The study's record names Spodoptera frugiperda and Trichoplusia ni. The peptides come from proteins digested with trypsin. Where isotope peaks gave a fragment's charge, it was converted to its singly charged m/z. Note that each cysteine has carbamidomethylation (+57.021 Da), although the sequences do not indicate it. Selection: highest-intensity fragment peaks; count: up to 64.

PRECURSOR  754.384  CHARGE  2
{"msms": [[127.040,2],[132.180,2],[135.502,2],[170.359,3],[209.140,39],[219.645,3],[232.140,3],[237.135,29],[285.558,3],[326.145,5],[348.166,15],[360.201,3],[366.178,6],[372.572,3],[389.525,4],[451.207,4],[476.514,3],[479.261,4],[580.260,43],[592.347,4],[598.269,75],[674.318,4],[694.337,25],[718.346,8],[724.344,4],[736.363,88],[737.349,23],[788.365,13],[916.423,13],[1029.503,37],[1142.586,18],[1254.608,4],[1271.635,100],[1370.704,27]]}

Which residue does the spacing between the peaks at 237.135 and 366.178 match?
The gap is 129.043, which matches glutamate (E), residue mass 129.043.

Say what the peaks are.
232.140	y2
360.201	y3
674.318	y6
788.365	y7
916.423	y8
1029.503	y9
1142.586	y10
1271.635	y11
1370.704	y12
237.135	b2
366.178	b3
479.261	b4
592.347	b5
1254.608	y11-NH3
348.166	b3-H2O
209.140	a2

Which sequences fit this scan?
HVEILQNNAEQGR
Confidence in the match: 99%